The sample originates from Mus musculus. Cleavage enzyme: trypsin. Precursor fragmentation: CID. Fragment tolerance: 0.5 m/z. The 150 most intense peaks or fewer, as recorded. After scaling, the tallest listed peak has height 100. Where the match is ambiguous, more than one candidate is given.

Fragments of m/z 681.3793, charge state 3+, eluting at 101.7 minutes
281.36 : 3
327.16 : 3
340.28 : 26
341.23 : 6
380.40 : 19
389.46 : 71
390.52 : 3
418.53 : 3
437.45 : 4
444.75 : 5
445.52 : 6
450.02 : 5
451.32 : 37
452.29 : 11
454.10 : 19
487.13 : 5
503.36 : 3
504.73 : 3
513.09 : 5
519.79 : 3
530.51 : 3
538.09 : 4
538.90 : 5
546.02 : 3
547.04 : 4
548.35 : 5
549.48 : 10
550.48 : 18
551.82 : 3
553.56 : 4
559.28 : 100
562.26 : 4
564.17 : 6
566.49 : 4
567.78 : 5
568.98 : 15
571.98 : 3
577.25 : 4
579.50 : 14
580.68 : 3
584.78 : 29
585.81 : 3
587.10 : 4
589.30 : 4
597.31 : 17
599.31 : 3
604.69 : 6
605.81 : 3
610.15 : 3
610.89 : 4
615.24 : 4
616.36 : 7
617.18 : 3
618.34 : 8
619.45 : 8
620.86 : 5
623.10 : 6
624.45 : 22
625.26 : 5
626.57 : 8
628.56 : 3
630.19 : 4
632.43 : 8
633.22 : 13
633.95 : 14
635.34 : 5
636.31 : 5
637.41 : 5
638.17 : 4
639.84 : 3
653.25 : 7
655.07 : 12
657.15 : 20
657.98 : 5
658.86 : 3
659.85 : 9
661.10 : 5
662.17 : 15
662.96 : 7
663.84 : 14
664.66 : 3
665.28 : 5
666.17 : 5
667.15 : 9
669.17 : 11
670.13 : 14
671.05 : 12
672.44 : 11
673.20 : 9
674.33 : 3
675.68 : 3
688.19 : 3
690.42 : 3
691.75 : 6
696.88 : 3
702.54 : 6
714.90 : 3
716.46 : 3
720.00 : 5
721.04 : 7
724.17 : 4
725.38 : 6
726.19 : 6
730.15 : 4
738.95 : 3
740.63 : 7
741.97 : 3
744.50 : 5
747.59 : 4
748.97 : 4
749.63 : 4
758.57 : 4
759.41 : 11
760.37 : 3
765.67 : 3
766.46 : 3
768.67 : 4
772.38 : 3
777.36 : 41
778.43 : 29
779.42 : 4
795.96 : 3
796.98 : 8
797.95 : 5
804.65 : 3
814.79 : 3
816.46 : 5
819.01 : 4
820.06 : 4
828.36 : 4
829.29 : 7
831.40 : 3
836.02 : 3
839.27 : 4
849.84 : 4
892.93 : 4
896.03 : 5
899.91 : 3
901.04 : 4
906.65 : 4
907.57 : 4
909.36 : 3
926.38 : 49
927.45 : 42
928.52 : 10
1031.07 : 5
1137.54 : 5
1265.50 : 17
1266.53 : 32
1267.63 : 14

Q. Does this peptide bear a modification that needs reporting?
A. Yes. Mods: a TMTpro tag on the N-terminus, phosphorylation on S2 and a TMTpro tag on K12.

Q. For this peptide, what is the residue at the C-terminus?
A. K (lysine).

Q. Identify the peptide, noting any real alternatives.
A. (+304.21)-LS(+79.97)PPFPLEPTQK(+304.21)
Probability: 99%

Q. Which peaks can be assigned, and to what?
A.
  389.46 y4²⁺
  451.32 y1
  452.29 y1 isotope
  559.28 y7²⁺
  568.98 b7²⁺
  579.50 y2
  580.68 y2 isotope
  584.78 b8-H3PO4²⁺
  624.45 b8-H2O²⁺
  633.22 b8²⁺ or b9-H3PO4²⁺
  759.41 y4-H2O
  777.36 y4
  926.38 b5
  1265.50 b8

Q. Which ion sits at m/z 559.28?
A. The ion observed at m/z 559.28 is y7²⁺. It represents the last 7 residues (PLEPTQK), charge 2+.

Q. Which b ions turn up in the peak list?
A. b5, b7 and b8.

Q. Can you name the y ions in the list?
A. y1, y2, y4 and y7.

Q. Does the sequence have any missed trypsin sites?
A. Zero missed sites.